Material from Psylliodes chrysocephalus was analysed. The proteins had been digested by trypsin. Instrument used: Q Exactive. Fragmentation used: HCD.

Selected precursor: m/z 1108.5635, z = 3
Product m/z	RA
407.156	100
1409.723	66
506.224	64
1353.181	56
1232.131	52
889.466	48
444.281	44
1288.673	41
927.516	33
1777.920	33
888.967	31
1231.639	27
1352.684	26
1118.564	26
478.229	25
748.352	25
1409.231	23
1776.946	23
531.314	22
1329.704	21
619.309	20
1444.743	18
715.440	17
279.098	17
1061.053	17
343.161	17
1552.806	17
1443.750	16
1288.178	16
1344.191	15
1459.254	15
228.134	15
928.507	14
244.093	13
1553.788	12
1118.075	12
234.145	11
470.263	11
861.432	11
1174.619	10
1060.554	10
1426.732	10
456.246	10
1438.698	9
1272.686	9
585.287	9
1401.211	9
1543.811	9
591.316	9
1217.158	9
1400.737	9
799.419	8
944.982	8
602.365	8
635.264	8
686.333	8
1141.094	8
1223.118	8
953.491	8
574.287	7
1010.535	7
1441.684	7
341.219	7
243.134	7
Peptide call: YDQVIEINLDTLEPHVN[Deamidated]GPFTPDLASPISK [tentative] / YDQVIEIN[Deamidated]LDTLEPHVNGPFTPDLASPISK [doubtful]
From protein: Aconitate hydratase, mitochondrial (PSYICH_LOCUS15597, A0A9P0GMS2); Location: 340-369; Protein's organism: Psylliodes chrysocephalus; Observed mass: 3322.669 Da
Ion assignments, assuming the first: [(234.145, "y_2 +SK"), (444.281, "y_4 +PI"), (531.314, "y_5 +S"), (715.440, "y_7 +LA"), (927.516, "y_9 +PD"), (1272.686, "y_12 +PFT"), (1329.704, "y_13 +G"), (1444.743, "y_14 +N[Deamidated]"), (1543.811, "y_15 +V"), (1777.920, "y_17 +PH"), (889.466, "y_17++"), (1010.535, "y_19++ +LE"), (1061.053, "y_20++ +T"), (1118.564, "y_21++ +D"), (1232.131, "y_23++ +NL"), (1288.673, "y_24++ +I"), (1353.181, "y_25++ +E"), (1409.723, "y_26++ +I"), (1459.254, "y_27++ +V"), (279.098, "b_2 +YD"), (407.156, "b_3 +Q"), (506.224, "b_4 +V"), (619.309, "b_5 +I"), (748.352, "b_6 +E"), (861.432, "b_7 +I"), (1426.732, "y_14-H2O"), (944.982, "y_18-H2O++"), (1223.118, "y_23-H2O++"), (1344.191, "y_25-H2O++"), (1400.737, "y_26-H2O++"), (1401.211, "y_26-NH3++"), (1352.684, "b_24-H2O++"), (478.229, "a_4"), (591.316, "a_5"), (228.134, "QV internal"), (243.134, "IE internal"), (244.093, "DQ internal"), (341.219, "QVI internal"), (343.161, "DQV internal"), (456.246, "DQVI internal"), (470.263, "QVIE internal")]